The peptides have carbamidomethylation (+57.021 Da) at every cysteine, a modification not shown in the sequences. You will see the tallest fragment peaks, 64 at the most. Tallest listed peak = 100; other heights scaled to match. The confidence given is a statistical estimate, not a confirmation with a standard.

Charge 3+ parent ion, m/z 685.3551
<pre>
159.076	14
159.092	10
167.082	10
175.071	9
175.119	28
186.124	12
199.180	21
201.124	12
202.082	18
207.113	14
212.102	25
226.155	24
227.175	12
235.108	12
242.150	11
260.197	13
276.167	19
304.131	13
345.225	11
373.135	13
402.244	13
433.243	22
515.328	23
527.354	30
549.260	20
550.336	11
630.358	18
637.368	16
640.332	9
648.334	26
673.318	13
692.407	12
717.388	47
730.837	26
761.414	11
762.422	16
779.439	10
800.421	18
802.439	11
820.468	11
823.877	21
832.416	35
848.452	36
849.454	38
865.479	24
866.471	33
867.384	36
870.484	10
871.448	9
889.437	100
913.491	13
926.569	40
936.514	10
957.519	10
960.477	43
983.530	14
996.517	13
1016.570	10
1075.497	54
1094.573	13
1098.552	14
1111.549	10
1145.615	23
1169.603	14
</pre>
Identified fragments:
175.119: y1 +R
402.244: y3 +QV
515.328: y4 +L
630.358: y5 +D
717.388: y6 +S
832.416: y7 +D
889.437: y8 +G
960.477: y9 +A
1075.497: y10 +D
159.076: b2 +GT
779.439: b9
866.471: b10 +S
1094.573: b12 +LD
212.102: b3-H2O
201.124: int(LS)
226.155: int(PK)
242.150: int(LQ)
550.336: int(PKPGGL)
Best candidate: GTAPKPGGLSLDAGDSDLQVR - 0.99
Monoisotopic mass: 2053.0440 Da
Error: -0.3 ppm
Share of listed intensity explained: 40%
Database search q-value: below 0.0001
Protein: Carbohydrate sulfotransferase (Chst14, G3HYS9)
Protein positions: 85-105
Protein's organism: Cricetulus griseus

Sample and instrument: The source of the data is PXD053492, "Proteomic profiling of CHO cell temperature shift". Sample species: Cricetulus griseus. Sample conditions: strain: CHO-K1 (monoclonal antibody producing); material: cells; medium: SFM-II; treatment: 37 °C (no shift). Proteins were subjected to digestion with trypsin. Run on Orbitrap Eclipse, fragmented with HCD.